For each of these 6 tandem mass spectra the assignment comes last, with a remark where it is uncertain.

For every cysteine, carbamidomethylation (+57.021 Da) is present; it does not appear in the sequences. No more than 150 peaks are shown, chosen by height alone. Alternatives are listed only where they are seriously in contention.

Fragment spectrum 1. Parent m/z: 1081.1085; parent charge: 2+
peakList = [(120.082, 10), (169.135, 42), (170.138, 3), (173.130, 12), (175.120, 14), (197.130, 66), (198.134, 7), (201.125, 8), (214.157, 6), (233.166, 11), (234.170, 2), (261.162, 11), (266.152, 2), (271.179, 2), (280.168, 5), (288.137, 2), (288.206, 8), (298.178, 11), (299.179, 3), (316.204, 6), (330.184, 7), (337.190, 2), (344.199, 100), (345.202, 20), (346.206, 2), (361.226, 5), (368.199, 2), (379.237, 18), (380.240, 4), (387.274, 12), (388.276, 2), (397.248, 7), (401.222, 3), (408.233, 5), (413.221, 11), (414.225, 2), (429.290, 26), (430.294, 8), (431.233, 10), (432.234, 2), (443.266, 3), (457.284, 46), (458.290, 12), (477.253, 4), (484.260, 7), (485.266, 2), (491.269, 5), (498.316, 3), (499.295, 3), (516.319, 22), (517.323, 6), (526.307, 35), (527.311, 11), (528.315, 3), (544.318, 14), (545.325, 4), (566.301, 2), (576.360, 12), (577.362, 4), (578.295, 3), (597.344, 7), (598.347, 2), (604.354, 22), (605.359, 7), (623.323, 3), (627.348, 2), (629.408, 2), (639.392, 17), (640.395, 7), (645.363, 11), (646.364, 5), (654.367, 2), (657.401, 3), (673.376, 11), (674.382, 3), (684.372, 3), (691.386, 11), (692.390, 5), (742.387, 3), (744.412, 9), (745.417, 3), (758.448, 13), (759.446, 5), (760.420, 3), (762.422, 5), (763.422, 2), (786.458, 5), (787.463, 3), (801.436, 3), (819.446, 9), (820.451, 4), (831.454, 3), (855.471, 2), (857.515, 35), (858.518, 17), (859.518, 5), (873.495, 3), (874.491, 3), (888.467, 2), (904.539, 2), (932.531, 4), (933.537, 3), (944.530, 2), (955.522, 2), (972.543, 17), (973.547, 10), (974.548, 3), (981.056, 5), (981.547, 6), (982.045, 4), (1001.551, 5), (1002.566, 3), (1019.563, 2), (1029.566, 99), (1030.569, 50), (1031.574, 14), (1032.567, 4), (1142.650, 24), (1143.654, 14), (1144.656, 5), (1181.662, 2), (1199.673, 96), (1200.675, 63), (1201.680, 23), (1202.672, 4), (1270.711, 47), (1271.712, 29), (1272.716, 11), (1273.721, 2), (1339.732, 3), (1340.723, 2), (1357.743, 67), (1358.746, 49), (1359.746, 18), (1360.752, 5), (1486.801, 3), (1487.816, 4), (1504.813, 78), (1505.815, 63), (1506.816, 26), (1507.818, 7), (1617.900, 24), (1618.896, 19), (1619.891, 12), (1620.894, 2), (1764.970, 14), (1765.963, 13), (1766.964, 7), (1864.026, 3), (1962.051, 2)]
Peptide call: SIPVFIFSAGIGDVLEEVIR (99%)
Error: +9.0 ppm; Explained intensity: 87%; Backbone bonds with an ion: 18 of 19; Species: Homo sapiens
Peaks accounted for: 175.120 y_1 | 288.206 y_2 | 387.274 y_3 | 516.319 y_4 | 645.363 y_5 | 758.448 y_6 | 857.515 y_7 | 972.543 y_8 | 1029.566 y_9 | 1142.650 y_10 | 1199.673 y_11 | 1270.711 y_12 | 1357.743 y_13 | 1504.813 y_14 | 1617.900 y_15 | 1764.970 y_16 | 1864.026 y_17 | 981.056 y_18++ | 201.125 b_2 | 298.178 b_3 | 397.248 b_4 | 544.318 b_5 | 657.401 b_6 | 1019.563 b_10 | 271.179 y_2-NH3 | 499.295 y_4-NH3 | 627.348 y_5-H2O | 955.522 y_8-NH3 | 1181.662 y_11-H2O | 1339.732 y_13-H2O | 1486.801 y_14-H2O | 280.168 b_3-H2O | 379.237 b_4-H2O | 526.307 b_5-H2O | 639.392 b_6-H2O | 786.458 b_7-H2O | 873.495 b_8-H2O | 944.530 b_9-H2O | 1001.551 b_10-H2O | 173.130 a_2 | 629.408 a_6 | 169.135 int PV-CO | 197.130 int PV | 233.166 int FI-CO | 261.162 int FI | 344.199 int PVF | 408.233 int FIF | 457.284 int IPVF | 604.354 int PVFIF | 691.386 int PVFIFS | 120.082 F immonium | 170.138 int PV-CO isotope | 198.134 int PV isotope | 234.170 int FI-CO isotope | 299.179 b_3 isotope | 345.202 int PVF isotope | 346.206 int PVF 2nd isotope | 380.240 b_4-H2O isotope | 388.276 y_3 isotope | 458.290 int IPVF isotope | 517.323 y_4 isotope | 527.311 b_5-H2O isotope | 528.315 b_5-H2O 2nd isotope | 545.325 b_5 isotope | 605.359 int PVFIF isotope | 640.395 b_6-H2O isotope | 646.364 y_5 isotope | 692.390 int PVFIFS isotope | 759.446 y_6 isotope | 787.463 b_7-H2O isotope | 858.518 y_7 isotope | 859.518 y_7 2nd isotope | 874.491 b_8-H2O isotope | 973.547 y_8 isotope | 974.548 y_8 2nd isotope | 1030.569 y_9 isotope | 1031.574 y_9 2nd isotope | 1143.654 y_10 isotope | 1144.656 y_10 2nd isotope | 1200.675 y_11 isotope | 1201.680 y_11 2nd isotope | 1271.712 y_12 isotope | 1272.716 y_12 2nd isotope | 1273.721 y_12 3rd isotope | 1358.746 y_13 isotope | 1359.746 y_13 2nd isotope | 1360.752 y_13 3rd isotope | 1487.816 y_14-H2O isotope | 1505.815 y_14 isotope | 1506.816 y_14 2nd isotope | 1507.818 y_14 3rd isotope | 1618.896 y_15 isotope | 1619.891 y_15 2nd isotope | 1620.894 y_15 3rd isotope | 1765.963 y_16 isotope | 1766.964 y_16 2nd isotope

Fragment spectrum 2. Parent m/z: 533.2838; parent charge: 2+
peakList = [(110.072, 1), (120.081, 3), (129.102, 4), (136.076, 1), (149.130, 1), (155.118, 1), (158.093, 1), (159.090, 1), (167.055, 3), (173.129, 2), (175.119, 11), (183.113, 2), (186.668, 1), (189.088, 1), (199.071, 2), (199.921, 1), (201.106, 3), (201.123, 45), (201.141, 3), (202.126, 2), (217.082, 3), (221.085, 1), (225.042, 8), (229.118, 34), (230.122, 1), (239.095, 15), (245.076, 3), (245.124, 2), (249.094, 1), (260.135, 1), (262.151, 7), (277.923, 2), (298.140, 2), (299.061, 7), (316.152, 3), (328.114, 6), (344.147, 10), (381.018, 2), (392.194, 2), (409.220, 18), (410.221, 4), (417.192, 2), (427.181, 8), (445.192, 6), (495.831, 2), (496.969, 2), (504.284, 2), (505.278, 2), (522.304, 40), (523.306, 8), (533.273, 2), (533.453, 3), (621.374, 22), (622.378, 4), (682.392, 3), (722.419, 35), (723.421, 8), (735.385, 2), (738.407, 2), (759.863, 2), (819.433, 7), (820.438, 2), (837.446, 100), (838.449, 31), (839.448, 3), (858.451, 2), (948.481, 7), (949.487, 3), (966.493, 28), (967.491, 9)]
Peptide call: VEDTVLFSR (99%)
Error: +2.6 ppm; Explained intensity: 84%; Backbone bonds with an ion: 8 of 8; Species: Homo sapiens
Peaks accounted for: 175.119 y_1 | 262.151 y_2 | 409.220 y_3 | 522.304 y_4 | 621.374 y_5 | 722.419 y_6 | 837.446 y_7 | 966.493 y_8 | 229.118 b_2 | 344.147 b_3 | 445.192 b_4 | 158.093 y_1-NH3 | 245.124 y_2-NH3 | 392.194 y_3-NH3 | 505.278 y_4-NH3 | 819.433 y_7-H2O | 948.481 y_8-H2O | 427.181 b_4-H2O | 201.123 a_2 | 316.152 a_3 | 189.088 int DT-CO | 199.071 int DT-H2O | 217.082 int DT | 245.076 int ED | 120.081 F immonium | 202.126 a_2 isotope | 230.122 b_2 isotope | 410.221 y_3 isotope | 523.306 y_4 isotope | 622.378 y_5 isotope | 723.421 y_6 isotope | 820.438 y_7-H2O isotope | 838.449 y_7 isotope | 839.448 y_7 2nd isotope | 949.487 y_8-H2O isotope | 967.491 y_8 isotope

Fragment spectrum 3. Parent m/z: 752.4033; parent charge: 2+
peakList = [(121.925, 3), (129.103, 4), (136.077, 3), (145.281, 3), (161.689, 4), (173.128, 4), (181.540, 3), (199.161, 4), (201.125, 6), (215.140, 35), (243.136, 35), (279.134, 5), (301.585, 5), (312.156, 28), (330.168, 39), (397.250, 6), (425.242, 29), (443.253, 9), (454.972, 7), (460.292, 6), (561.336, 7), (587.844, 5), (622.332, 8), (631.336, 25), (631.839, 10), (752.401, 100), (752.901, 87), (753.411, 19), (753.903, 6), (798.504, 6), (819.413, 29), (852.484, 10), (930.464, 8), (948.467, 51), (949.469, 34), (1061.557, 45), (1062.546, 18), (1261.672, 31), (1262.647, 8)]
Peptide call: LESLIEEETGQKK (99%)
Error: +6.1 ppm; Explained intensity: 84%; Backbone bonds with an ion: 7 of 12; Species: Homo sapiens
Peaks accounted for: 460.292 y_4 | 561.336 y_5 | 819.413 y_7 | 948.467 y_8 | 1061.557 y_9 | 1261.672 y_11 | 631.336 y_11++ | 243.136 b_2 | 330.168 b_3 | 443.253 b_4 | 129.103 y_1-H2O | 930.464 y_8-H2O | 622.332 y_11-H2O++ | 312.156 b_3-H2O | 425.242 b_4-H2O | 215.140 a_2 | 752.401 prec++ | 173.128 int SL-CO | 201.125 int SL | 631.839 y_11++ isotope | 752.901 prec++ isotope | 949.469 y_8 isotope

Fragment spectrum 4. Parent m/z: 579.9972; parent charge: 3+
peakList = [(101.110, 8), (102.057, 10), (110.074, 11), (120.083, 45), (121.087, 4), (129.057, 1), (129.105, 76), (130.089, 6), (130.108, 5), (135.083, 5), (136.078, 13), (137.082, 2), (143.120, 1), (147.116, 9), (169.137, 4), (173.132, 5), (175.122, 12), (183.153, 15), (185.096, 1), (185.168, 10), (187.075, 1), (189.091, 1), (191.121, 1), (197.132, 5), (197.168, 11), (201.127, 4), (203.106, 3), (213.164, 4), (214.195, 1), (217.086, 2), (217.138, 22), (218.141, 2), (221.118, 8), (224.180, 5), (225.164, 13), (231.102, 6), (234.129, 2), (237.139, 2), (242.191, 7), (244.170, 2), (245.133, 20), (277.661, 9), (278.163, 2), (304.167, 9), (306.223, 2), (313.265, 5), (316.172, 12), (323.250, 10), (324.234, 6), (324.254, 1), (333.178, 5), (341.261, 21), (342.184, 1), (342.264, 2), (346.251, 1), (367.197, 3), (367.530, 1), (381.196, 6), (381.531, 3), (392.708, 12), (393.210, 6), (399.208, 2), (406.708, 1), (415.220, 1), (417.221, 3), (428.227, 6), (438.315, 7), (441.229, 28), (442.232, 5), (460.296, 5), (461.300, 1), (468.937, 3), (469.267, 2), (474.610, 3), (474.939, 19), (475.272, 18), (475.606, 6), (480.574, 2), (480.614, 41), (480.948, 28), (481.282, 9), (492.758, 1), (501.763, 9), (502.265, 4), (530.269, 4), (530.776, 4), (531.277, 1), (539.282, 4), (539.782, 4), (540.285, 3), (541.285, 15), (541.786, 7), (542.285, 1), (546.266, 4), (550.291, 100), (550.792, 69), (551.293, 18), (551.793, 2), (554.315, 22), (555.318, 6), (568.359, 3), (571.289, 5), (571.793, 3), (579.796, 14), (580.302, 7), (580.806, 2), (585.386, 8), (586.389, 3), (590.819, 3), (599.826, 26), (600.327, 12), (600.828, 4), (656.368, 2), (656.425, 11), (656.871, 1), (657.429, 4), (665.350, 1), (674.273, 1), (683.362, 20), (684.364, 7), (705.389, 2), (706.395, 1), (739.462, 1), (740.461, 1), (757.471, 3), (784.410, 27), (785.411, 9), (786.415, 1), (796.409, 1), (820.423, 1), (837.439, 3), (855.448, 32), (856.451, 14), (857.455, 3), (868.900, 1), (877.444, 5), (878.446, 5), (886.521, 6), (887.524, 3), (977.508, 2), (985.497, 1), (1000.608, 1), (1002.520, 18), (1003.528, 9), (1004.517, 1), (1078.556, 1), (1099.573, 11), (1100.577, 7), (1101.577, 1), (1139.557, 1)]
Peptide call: (+42.01)-QKKLVPFATELHER (99%)
Error: +7.1 ppm; Explained intensity: 68%; Backbone bonds with an ion: 12 of 13; Species: Homo sapiens
Peaks accounted for: 175.122 y_1 | 304.167 y_2 | 441.229 y_3 | 221.118 y_3++ | 554.315 y_4 | 277.661 y_4++ | 683.362 y_5 | 342.184 y_5++ | 784.410 y_6 | 392.708 y_6++ | 855.448 y_7 | 428.227 y_7++ | 1002.520 y_8 | 501.763 y_8++ | 1099.573 y_9 | 550.291 y_9++ | 599.826 y_10++ | 656.368 y_11++ | 480.614 y_12+++ | 665.350 y_5-H2O | 333.178 y_5-H2O++ | 837.439 y_7-H2O | 985.497 y_8-NH3 | 492.758 y_8-H2O++ | 541.285 y_9-H2O++ | 590.819 y_10-H2O++ | 169.137 int VP-CO | 185.168 int LV-CO | 197.132 int VP | 203.106 int TE-CO | 213.164 int LV | 214.195 int KL-CO | 217.138 int PF-CO | 231.102 int TE | 242.191 int KL | 245.133 int PF | 316.172 int PFA | 341.261 int KLV | 417.221 int PFAT | 438.315 int KLVP | 546.266 int PFATE | 101.110 K immonium | 102.057 E immonium | 110.074 H immonium | 120.083 F immonium | 121.087 F immonium isotope | 218.141 int PF-CO isotope | 278.163 y_4++ isotope | 342.264 int KLV isotope | 393.210 y_6++ isotope | 442.232 y_3 isotope | 480.948 y_12+++ isotope | 481.282 y_12+++ 2nd isotope | 502.265 y_8++ isotope | 541.786 y_9-H2O++ isotope | 542.285 y_9-H2O++ 2nd isotope | 550.792 y_9++ isotope | 551.293 y_9++ 2nd isotope | 551.793 y_9++ 3rd isotope | 555.318 y_4 isotope | 600.327 y_10++ isotope | 600.828 y_10++ 2nd isotope | 656.871 y_11++ isotope | 684.364 y_5 isotope | 785.411 y_6 isotope | 786.415 y_6 2nd isotope | 856.451 y_7 isotope | 857.455 y_7 2nd isotope | 1003.528 y_8 isotope | 1100.577 y_9 isotope | 1101.577 y_9 2nd isotope

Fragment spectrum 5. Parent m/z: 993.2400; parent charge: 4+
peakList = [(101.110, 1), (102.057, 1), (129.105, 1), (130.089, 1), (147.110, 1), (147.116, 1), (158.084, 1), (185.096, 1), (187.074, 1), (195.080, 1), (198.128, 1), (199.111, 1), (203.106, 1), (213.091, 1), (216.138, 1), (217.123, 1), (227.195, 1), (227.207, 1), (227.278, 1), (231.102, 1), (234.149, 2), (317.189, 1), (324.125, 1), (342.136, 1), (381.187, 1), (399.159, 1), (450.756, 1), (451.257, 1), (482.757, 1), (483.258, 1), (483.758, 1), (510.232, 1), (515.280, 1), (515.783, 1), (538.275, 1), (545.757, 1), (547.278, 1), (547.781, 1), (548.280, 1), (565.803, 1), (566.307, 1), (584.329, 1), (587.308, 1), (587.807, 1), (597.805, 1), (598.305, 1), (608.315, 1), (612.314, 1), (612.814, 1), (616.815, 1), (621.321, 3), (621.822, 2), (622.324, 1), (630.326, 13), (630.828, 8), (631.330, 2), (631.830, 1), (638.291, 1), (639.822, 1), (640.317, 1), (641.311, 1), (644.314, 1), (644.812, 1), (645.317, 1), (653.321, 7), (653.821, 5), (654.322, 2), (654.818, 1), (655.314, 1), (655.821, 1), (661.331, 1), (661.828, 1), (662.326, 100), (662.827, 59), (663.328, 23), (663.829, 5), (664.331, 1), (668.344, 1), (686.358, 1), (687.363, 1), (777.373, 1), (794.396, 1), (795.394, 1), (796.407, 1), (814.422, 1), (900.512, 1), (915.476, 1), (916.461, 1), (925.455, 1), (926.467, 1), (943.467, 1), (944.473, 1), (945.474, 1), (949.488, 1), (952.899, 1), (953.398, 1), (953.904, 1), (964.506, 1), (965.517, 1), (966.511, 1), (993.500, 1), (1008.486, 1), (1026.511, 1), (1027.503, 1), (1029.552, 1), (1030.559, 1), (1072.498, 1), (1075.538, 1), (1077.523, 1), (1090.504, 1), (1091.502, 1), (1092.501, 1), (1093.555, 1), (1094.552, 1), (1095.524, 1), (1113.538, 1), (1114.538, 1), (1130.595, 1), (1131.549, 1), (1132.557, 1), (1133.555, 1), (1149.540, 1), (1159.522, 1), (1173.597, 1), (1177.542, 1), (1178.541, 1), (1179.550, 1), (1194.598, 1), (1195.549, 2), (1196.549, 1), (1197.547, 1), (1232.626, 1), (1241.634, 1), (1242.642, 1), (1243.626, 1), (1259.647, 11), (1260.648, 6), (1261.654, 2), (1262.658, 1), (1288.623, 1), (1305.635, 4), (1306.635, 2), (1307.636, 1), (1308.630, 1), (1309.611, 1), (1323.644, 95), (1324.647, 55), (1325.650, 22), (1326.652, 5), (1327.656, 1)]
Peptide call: TFSKLREQLGPVTQEFWDNLEKETEGLRQEM(+15.99)SK (60%)
Peaks accounted for: 147.116 y_1 | 234.149 y_2 | 381.187 y_3 | 510.232 y_4 | 638.291 y_5 | 794.396 y_6 | 964.506 y_8 | 482.757 y_8++ | 1093.555 y_9 | 547.278 y_9++ | 1194.598 y_10 | 597.805 y_10++ | 1323.644 y_11 | 662.326 y_11++ | 129.105 y_1-H2O | 130.089 y_1-NH3 | 216.138 y_2-H2O | 217.123 y_2-NH3 | 317.189 y_3-CH4SO | 777.373 y_6-NH3 | 900.512 y_8-CH4SO | 450.756 y_8-CH4SO++ | 1029.552 y_9-CH4SO | 1075.538 y_9-H2O | 515.280 y_9-CH4SO++ | 538.275 y_9-H2O++ | 1130.595 y_10-CH4SO | 565.803 y_10-CH4SO++ | 1259.647 y_11-CH4SO | 1305.635 y_11-H2O | 630.326 y_11-CH4SO++ | 653.321 y_11-H2O++ | 187.074 int EG | 203.106 int ET-CO | 213.091 int ET-H2O | 231.102 int ET | 101.110 K immonium | 102.057 E immonium | 451.257 y_8-CH4SO++ isotope | 483.258 y_8++ isotope | 483.758 y_8++ 2nd isotope | 515.783 y_9-CH4SO++ isotope | 547.781 y_9++ isotope | 548.280 y_9++ 2nd isotope | 566.307 y_10-CH4SO++ isotope | 598.305 y_10++ isotope | 630.828 y_11-CH4SO++ isotope | 631.330 y_11-CH4SO++ 2nd isotope | 631.830 y_11-CH4SO++ 3rd isotope | 653.821 y_11-H2O++ isotope | 654.322 y_11-H2O++ 2nd isotope | 662.827 y_11++ isotope | 663.328 y_11++ 2nd isotope | 663.829 y_11++ 3rd isotope | 795.394 y_6 isotope | 965.517 y_8 isotope | 1030.559 y_9-CH4SO isotope | 1094.552 y_9 isotope | 1260.648 y_11-CH4SO isotope | 1261.654 y_11-CH4SO 2nd isotope | 1262.658 y_11-CH4SO 3rd isotope | 1306.635 y_11-H2O isotope | 1307.636 y_11-H2O 2nd isotope | 1308.630 y_11-H2O 3rd isotope | 1324.647 y_11 isotope | 1325.650 y_11 2nd isotope | 1326.652 y_11 3rd isotope

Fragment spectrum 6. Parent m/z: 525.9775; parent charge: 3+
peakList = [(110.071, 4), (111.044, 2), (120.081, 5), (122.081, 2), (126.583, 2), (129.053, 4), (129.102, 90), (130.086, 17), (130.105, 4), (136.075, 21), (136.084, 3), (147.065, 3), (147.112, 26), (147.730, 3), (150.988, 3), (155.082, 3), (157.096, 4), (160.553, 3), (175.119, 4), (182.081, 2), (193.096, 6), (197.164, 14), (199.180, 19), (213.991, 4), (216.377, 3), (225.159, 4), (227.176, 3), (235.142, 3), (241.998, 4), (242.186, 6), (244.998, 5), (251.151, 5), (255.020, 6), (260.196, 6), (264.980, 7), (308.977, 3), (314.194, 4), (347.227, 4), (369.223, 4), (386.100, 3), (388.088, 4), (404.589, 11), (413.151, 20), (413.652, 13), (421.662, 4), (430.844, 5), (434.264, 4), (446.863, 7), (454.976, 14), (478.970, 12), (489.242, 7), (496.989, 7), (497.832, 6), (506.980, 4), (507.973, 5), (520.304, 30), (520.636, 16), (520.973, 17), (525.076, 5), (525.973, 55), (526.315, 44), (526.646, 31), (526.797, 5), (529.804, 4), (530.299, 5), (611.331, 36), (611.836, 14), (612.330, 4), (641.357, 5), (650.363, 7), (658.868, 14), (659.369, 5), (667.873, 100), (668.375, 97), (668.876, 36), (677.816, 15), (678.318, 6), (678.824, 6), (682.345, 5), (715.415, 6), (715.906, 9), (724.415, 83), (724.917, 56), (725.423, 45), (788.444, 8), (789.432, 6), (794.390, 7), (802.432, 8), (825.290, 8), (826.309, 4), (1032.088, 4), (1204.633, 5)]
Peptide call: KLLYNRPGTVSSLK (99%)
Error: -2.4 ppm; Explained intensity: 63%; Backbone bonds with an ion: 9 of 13; Species: Homo sapiens
Peaks accounted for: 147.112 y_1 | 260.196 y_2 | 347.227 y_3 | 434.264 y_4 | 788.444 y_8 | 529.804 y_10++ | 611.331 y_11++ | 667.873 y_12++ | 724.415 y_13++ | 242.186 b_2 | 658.868 b_12++ | 715.415 b_13++ | 129.102 y_1-H2O | 130.086 y_1-NH3 | 1204.633 y_11-NH3 | 715.906 y_13-NH3++ | 225.159 b_2-NH3 | 650.363 b_12-NH3++ | 520.304 prec-NH3+++ | 155.082 int PG | 199.180 int LL-CO | 227.176 int LL | 136.075 Y immonium | 130.105 y_1-H2O isotope | 520.636 prec-NH3+++ isotope | 520.973 prec-NH3+++ 2nd isotope | 611.836 y_11++ isotope | 659.369 b_12++ isotope | 668.375 y_12++ isotope | 668.876 y_12++ 2nd isotope | 724.917 y_13++ isotope | 725.423 y_13++ 2nd isotope

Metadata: Organism of origin: Homo sapiens. Fragmentation was done with HCD.